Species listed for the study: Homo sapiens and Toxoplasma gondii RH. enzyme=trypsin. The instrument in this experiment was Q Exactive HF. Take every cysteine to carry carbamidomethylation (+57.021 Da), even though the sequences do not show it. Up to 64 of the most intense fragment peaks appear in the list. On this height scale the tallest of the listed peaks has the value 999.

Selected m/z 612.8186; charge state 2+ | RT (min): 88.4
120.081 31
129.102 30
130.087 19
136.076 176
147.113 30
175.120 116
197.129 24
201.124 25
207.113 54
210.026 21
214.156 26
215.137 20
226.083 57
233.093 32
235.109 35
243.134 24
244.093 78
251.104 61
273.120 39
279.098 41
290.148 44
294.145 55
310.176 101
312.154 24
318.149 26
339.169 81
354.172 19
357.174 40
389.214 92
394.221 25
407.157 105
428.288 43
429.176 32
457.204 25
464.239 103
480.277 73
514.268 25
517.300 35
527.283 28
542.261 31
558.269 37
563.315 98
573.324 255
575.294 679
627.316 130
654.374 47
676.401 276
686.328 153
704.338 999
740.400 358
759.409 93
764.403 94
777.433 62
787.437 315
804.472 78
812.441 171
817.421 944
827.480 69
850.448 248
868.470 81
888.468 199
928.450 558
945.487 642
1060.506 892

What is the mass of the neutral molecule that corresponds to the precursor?
The m/z less the proton mass (1.00728), all multiplied by 2, is 1223.623 Da.

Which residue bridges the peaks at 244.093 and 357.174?
Between the peaks lies a gap of 113.081, matching leucine or isoleucine (L/I), for which the residue mass is 113.084.

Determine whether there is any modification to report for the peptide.
Yes, modified as follows: oxidation on M6.

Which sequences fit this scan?
* ENLQLM[+15.9949]GLYK, probability 0.99

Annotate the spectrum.
y1 at 147.113, y2 at 310.176, y4 at 480.277, y5 at 627.316, y6 at 740.400, y7 at 868.470, b2 at 244.093, b3 at 357.174, y1-H2O at 129.102, y1-NH3 at 130.087, y5-CH4SO at 563.315, y6-CH4SO at 676.401, b2-H2O at 226.083, b3-H2O at 339.169, b9-H2O at 1060.506, LM[+15.9949]G internal at 318.149, imm Y at 136.076

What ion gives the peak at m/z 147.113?
Ion: y1. m/z: 147.113. Corresponds to the last residue (K), charge 1+.

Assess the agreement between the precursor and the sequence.
m/z (calc) = 612.8183; error = +0.5 ppm.

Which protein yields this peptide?
Aminopeptidase N (TGVEG_224350, B9Q7I4, Toxoplasma gondii), residues 638 to 647; number of other genes with the same peptide: 1.